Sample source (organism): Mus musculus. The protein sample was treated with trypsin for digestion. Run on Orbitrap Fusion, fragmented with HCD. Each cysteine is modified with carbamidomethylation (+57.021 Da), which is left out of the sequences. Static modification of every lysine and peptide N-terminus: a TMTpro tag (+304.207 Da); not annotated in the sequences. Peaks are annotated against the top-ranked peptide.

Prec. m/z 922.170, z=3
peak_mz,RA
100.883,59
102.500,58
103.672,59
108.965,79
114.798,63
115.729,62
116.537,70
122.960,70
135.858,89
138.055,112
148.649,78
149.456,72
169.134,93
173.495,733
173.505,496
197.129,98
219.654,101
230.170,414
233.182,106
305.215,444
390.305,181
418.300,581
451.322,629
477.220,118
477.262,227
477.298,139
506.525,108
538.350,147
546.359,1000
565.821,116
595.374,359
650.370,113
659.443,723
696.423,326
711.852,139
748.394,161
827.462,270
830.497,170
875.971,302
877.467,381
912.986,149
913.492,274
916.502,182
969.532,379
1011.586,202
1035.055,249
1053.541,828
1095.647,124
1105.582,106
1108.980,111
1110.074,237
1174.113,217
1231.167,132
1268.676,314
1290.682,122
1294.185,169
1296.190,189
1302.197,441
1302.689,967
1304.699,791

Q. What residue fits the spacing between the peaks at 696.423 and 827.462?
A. It works out to 131.039, which fits methionine (M) (residue mass 131.040).

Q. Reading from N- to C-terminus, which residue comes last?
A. Lysine, K.

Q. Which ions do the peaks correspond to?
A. y1 = 451.322 | y2 = 538.350 | y3 = 595.374 | y4 = 696.423 | y5 = 827.462 | y7 = 1011.586 | y13++ = 875.971 | y16++ = 1053.541 | y17++ = 1110.074 | y18++ = 1174.113 | b1 = 418.300 | b2 = 546.359 | b3 = 659.443 | b8++ = 650.370 | b12++ = 877.467 | b13++ = 912.986 | b14++ = 969.532 | b15++ = 1035.055 | b17-NH3++ = 1105.582 | a1 = 390.305 | prec-NH3+++ = 916.502 | internal-PV-CO = 169.134 | internal-PV = 197.129 | intact tag = 305.215 | b13++ 13C = 913.492

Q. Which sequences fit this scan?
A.
1) LQIPEEEREPVEAIMTGSK (confidence 0.99)